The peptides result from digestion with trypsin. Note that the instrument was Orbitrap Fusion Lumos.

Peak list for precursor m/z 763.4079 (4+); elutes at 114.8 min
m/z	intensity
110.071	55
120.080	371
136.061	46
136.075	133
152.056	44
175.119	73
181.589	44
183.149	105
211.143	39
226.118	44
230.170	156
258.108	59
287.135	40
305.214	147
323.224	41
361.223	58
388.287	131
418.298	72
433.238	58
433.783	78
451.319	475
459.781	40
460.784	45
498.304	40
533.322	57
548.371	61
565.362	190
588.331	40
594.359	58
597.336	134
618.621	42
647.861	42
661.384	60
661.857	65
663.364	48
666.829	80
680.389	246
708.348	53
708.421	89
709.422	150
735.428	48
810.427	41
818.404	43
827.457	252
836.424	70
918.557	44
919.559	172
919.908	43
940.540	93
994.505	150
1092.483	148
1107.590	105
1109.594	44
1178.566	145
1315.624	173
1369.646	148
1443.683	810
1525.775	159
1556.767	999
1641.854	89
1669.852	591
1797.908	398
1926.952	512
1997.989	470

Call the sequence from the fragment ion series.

The precursor's neutral mass is 3049.602 Da, given m/z 763.4079 and charge 4+.

y ladder as read from the C-terminus, with water plus a proton (19.018) as the base:
y1 451.319: +432.301 = K(+304.21)
y2 565.362: +114.043 = N
y3 680.389: +115.027 = D
y4 827.457: +147.068 = F
y5 940.540: +113.083 = L/I
Between the last y ion and the whole peptide (MH+): 2110.07 = a gap, not read here

The b ions, taken from the N-terminus, build up from a proton (1.007):
b1 418.298: +417.291 = L/I with the terminal +304.21
b2 533.322: +115.024 = D
b3 661.384: +128.062 = Q
b? 1178.566: +517.182 = a gap, not read here
b? 1315.624: +137.058 = H
b? 1443.683: +128.059 = Q
b? 1556.767: +113.084 = L/I
b? 1669.852: +113.085 = L/I
b? 1797.908: +128.056 = Q
b? 1926.952: +129.044 = E
b? 1997.989: +71.037 = A

Between the cleavages of b 1997.989 and y 940.540, by the precursor mass: 113.09 = L/I

What the steps support is [+304.2071]-LDQ[517.182 Da]HQLLQEALLFDNK[+304.2071]; they leave the rest open. Any L could be I.

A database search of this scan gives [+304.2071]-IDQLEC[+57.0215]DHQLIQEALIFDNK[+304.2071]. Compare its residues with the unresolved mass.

517.182 Da is LEC[+57.0215]D, whose residues add up to 517.184.
The peptide's calculated mass is 3049.604 Da.

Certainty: 0.99
Fragment assignments:
y1	451.32
y2	565.36
y3	680.39
y4	827.46
y5	940.54
y14+++	663.36
b1	418.30
b2	533.32
b3	661.38
b7	1178.57
b8	1315.62
b9	1443.68
b10	1556.77
b11	1669.85
b12	1797.91
b13	1926.95
b14	1997.99
y4-NH3	810.43
a11	1641.85
internal QE	258.11
Imm-H	110.07
Imm-F	120.08
whole tag	305.21